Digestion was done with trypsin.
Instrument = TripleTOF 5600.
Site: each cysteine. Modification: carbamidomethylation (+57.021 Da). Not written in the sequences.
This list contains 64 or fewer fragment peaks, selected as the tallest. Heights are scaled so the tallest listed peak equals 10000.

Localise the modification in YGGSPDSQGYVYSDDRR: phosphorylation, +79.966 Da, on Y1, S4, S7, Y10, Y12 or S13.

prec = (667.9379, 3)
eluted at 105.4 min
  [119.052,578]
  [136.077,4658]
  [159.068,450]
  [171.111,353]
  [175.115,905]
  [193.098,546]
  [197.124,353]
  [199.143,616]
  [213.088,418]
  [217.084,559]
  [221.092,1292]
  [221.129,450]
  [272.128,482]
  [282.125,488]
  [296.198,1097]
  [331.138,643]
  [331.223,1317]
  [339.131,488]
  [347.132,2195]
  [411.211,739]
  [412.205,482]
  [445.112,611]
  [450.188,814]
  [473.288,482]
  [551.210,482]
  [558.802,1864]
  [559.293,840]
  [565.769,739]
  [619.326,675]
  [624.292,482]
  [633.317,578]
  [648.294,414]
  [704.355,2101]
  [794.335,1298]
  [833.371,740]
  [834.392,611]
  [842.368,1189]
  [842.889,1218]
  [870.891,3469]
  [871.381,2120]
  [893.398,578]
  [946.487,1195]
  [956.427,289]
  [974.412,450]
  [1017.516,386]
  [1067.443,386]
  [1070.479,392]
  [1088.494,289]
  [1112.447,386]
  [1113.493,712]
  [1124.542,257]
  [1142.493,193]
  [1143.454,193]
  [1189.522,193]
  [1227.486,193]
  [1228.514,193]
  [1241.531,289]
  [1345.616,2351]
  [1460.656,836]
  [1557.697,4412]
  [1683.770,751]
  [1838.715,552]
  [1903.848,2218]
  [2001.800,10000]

The ions b2 at 221.092 and y16 at 1838.715 fit S4 and not Y1. Compatible with y11 at 1345.616, y12 at 1460.656 and y13 at 1557.697: S4. Not compatible: S7. Fits S4, not Y10: y11 at 1345.616, y12 at 1460.656 and y13 at 1557.697. S4 bears the modification, and the peptide is YGGS[Phospho]PDSQGYVYSDDRR.

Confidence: 99%
Assignments:
136.077	imm Y
193.098	a2
213.088	int(PD)
221.092	b2
331.223	y2
347.132	b4-H3PO4
445.112	b4
565.769	y9^2+
648.294	y5
794.335	y6-NH3
842.368	y15-H3PO4^2+
870.891	y16-H3PO4^2+
893.398	y7-NH3
1113.493	y9-NH3
1241.531	y10-NH3
1345.616	y11
1460.656	y12
1557.697	y13
1838.715	y16
2001.800	precursor